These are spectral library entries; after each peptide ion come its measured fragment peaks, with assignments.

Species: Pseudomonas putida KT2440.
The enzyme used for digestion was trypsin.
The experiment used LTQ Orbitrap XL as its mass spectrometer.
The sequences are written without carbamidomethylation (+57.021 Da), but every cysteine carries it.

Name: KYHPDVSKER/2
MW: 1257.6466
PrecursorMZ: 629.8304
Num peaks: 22
110.0715 21 imm. H
129.1024 23
159.1133 7 internal-VS-28
175.1180 6 y1
187.1075 6 internal-VS
221.1386 6
301.1297 11 internal-YH
411.2144 22 b3-18
415.7223 3 y7^2
429.2245 39 b3
475.2467 14 y8-18^2
484.2519 69 y8^2
527.2595 7
536.2712 3
565.7812 7 y9^2
579.7792 2
618.3588 6 y5
621.3162 6 precursor-17^2
830.4365 100 y7
967.4948 6 y8
970.4811 10
1071.5255 3
Estimated confidence: secure, 99%